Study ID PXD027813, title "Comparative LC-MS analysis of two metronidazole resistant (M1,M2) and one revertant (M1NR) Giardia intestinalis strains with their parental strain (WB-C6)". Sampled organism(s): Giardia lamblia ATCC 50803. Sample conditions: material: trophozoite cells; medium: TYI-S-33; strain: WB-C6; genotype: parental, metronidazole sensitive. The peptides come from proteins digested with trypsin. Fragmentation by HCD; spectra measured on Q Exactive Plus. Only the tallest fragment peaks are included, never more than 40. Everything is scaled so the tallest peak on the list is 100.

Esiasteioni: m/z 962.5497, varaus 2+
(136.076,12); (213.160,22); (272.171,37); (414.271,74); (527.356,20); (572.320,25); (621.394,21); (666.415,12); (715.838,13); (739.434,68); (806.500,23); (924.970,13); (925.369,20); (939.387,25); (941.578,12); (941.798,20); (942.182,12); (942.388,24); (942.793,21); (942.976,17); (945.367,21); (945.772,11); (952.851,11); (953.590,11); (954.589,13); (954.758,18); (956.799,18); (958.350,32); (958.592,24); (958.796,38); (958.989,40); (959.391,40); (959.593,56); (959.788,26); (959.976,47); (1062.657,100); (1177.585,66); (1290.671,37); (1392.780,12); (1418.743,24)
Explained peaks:
b2 213.160
y4 414.271
y5 527.356
y7 739.434
y10 1062.657
y13 1392.780
Putative peptide: IVFATGSWPIIPDIPGIK [90%]
Precursor mass error: -1.1 ppm
Bonds covered: 6 of 17
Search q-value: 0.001
Taxon: Giardia intestinalis
Precursor neutral mass: 1923.085 Da
Stretches of unproven order: I1-V2, F3-T5, G6-W8, P9-I11, P12-D13, P15-K18